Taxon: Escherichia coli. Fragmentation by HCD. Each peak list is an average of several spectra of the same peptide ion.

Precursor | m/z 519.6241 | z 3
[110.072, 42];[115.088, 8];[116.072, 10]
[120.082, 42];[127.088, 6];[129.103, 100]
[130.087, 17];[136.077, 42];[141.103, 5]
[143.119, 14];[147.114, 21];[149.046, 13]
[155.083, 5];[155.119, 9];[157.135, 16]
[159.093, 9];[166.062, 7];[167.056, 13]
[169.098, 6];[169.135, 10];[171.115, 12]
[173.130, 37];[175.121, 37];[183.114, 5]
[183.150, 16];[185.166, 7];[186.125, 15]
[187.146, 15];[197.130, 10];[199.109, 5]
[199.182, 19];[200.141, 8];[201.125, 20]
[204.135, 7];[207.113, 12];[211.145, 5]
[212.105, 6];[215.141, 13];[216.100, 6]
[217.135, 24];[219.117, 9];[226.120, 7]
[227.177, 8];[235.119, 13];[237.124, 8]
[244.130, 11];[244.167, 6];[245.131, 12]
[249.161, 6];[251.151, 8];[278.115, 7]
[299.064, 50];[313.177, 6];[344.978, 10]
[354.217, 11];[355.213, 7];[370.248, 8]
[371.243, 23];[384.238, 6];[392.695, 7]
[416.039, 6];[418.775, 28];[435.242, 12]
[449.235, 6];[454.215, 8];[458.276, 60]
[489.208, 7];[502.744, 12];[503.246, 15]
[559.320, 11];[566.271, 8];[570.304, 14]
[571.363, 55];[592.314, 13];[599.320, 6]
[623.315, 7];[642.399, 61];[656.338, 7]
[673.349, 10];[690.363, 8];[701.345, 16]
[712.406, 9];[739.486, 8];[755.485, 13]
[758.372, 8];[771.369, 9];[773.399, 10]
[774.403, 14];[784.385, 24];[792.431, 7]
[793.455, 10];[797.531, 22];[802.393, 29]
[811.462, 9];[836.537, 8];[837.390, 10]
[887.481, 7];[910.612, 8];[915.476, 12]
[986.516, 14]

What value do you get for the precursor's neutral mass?
1555.850 Da, obtained as 3 × (m/z − 1.00728).

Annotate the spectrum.
175.121 -> y1; 371.243 -> y3; 186.125 -> y3 2+; 458.276 -> y4; 571.363 -> y5; 642.399 -> y6; 755.485 -> y7; 384.238 -> b3; 570.304 -> b5; 701.345 -> b6; 802.393 -> b7; 915.476 -> b8; 986.516 -> b9; 354.217 -> y3-NH3; 127.088 -> b2-NH3 2+; 784.385 -> b7-H2O; 392.695 -> b7-H2O 2+; 449.235 -> b8-H2O 2+; 673.349 -> a6; 774.403 -> a7; 887.481 -> a8

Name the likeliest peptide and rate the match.
LRNEGMTLALSPVR
Probability: 0.99